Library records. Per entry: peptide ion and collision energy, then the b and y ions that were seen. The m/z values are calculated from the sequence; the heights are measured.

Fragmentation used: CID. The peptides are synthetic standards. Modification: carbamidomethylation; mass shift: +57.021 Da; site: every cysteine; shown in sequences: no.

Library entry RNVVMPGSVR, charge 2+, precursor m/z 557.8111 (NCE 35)
175.119 29 y1
258.150 3 y5++
271.151 7 b2
274.187 5 y2
300.668 1 b5++
323.671 6 y6++
349.194 1 b6++
361.219 5 y3
370.220 8 b3
373.205 5 y7++
377.705 4 b7++
418.241 6 y4
421.221 2 b8++
422.739 3 y8++
469.288 27 b4
470.755 11 b9++
479.761 6 y9++
515.294 43 y5
600.329 100 b5
646.334 28 y6
697.381 5 b6
745.403 36 y7
754.403 19 b7
841.435 36 b8
844.471 36 y8
940.503 54 b9
958.514 85 y9

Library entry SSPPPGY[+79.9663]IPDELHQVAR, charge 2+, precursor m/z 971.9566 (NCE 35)
589.320 3 y10++
610.342 2 y5
723.426 2 y6
766.281 1 b7
787.872 4 y13++
836.398 21 y14++
852.469 4 y7
879.365 2 b8
884.925 100 y15++
928.441 2 y16++
1064.548 12 y9
1091.444 1 b10
1177.632 4 y10
1574.736 3 y13
1671.789 3 y14

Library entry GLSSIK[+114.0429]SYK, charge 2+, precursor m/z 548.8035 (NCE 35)
171.113 7 b2
258.145 7 b3
310.176 8 y2
345.177 2 b4
376.719 5 y5++
397.208 39 y3
420.235 3 y6++
458.261 8 b5
463.751 100 y7++
520.293 12 y8++
639.346 62 y4
700.399 23 b6
752.430 20 y5
787.431 6 b7
839.462 27 y6
926.494 46 y7
950.494 9 b8

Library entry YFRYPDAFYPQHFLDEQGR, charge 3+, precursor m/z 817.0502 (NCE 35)
311.139 2 b2
359.180 1 y6++
360.199 11 y3
364.182 1 b5++
421.695 2 b6++
432.714 1 y7++
457.214 3 b7++
467.240 7 b3
489.242 33 y4
501.244 28 y8++
530.748 7 b8++
565.273 4 y9++
604.269 21 y5
612.280 10 b9++
613.799 100 y10++
630.303 10 b4
660.806 9 b10++
695.331 34 y11++
717.353 52 y6
724.835 12 b11++
727.356 22 b5
768.865 16 y12++
793.365 47 b12++
804.384 60 y13++
842.383 53 b6
861.897 8 y14++
864.421 70 y7
866.899 37 b13++
910.424 10 y15++
913.420 19 b7
923.441 11 b14++
980.954 79 b15++
991.955 7 y16++
1001.480 66 y8
1045.476 24 b16++
1060.489 49 b8
1070.006 4 y17++
1109.505 11 b17++
1129.538 11 y9
1138.016 7 b18++
1143.540 3 y18++
1223.552 96 b9
1226.591 42 y10
1320.605 2 b10
1389.655 4 y11
1448.663 21 b11

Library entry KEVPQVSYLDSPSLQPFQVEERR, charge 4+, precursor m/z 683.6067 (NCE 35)
291.666 1 b5++
341.200 2 b6++
357.213 17 b3
384.716 7 b7++
466.248 6 b8++
495.932 20 y12+++
522.790 28 b9++
524.943 9 y13+++
530.780 3 y8++
563.285 2 y14+++
580.303 8 b10++
582.325 10 b5
589.305 2 y4
594.810 16 y9++
600.979 7 y15+++
623.819 28 b11++
651.352 3 y10++
655.334 7 y16+++
672.346 3 b12++
688.374 4 y5
694.868 5 y11++
715.862 1 b13++
717.367 3 y18+++
743.394 63 y12++
768.425 9 b7
772.404 1 b14++
786.910 48 y13++
792.405 15 y20+++
836.433 12 b15++
844.424 100 y14++
900.966 34 y15++
931.488 14 b8
982.497 11 y16++
1026.013 7 y17++
1044.572 2 b9
1159.599 1 b10
1246.631 1 b11

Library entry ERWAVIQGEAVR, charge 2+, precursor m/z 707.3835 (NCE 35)
274.187 1 y2
286.151 5 b2
345.224 13 y3
531.289 8 y5
543.267 2 b4
564.812 1 y10++
570.793 1 b10++
642.862 100 y11++
659.347 12 y6
755.420 6 b6
772.431 19 y7
871.500 11 y8
883.478 7 b7
940.500 4 b8
942.537 13 y9
1069.542 17 b9
1128.616 33 y10
1140.580 8 b10
1239.648 14 b11